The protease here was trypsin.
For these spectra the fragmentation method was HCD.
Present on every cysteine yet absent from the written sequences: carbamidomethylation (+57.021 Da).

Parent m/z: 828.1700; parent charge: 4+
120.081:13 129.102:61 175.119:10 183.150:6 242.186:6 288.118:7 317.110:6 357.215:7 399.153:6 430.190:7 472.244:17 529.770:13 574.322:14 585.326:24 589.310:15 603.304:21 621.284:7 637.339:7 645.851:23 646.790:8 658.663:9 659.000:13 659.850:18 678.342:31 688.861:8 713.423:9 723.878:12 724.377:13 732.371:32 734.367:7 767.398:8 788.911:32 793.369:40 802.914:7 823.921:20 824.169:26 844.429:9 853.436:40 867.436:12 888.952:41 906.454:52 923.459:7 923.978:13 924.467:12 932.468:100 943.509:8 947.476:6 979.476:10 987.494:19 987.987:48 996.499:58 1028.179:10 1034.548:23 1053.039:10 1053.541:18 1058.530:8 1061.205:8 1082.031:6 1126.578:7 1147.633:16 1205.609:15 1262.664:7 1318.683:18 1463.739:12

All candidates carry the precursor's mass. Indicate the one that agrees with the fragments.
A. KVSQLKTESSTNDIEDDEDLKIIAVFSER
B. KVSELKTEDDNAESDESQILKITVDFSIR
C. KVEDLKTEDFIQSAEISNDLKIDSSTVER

C (KVEDLKTEDFIQSAEISNDLKIDSSTVER). Matched fragment ions of the b and y series: 4 for A, 4 for B and 37 for C.

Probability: 0.99
Interpreted peaks:
175.119 → y1 +R
678.342 → y6
793.369 → y7 +D
906.454 → y8 +I
1034.548 → y9 +K
1147.633 → y10 +L
574.322 → y10^2+
1262.664 → y11 +D
688.861 → y12^2+ +N
1463.739 → y13 +S
732.371 → y13^2+
788.911 → y14^2+ +I
853.436 → y15^2+ +E
888.952 → y16^2+ +A
932.468 → y17^2+ +S
996.499 → y18^2+ +Q
1053.039 → y19^2+ +I
1126.578 → y20^2+ +F
1028.179 → y27^3+
1061.205 → y28^3+ +V
357.215 → b3 +KVE
472.244 → b4 +D
585.326 → b5 +L
713.423 → b6 +K
943.509 → b8 +TE
1058.530 → b9 +D
529.770 → b9^2+
1205.609 → b10 +F
603.304 → b10^2+
1318.683 → b11 +I
659.850 → b11^2+
723.878 → b12^2+ +Q
767.398 → b13^2+ +S
802.914 → b14^2+ +A
867.436 → b15^2+ +E
923.978 → b16^2+ +I
1082.031 → b19^2+ +SND
844.429 → y15-H2O^2+
923.459 → y17-H2O^2+
987.494 → y18-H2O^2+
987.987 → y18-NH3^2+
823.921 → precursor-NH3^4+
242.186 → internal LK
288.118 → internal SAE
317.110 → internal SND
120.081 → F immonium
724.377 → b12^2+ iso1
824.169 → precursor-NH3^4+ iso1
1053.541 → y19^2+ iso1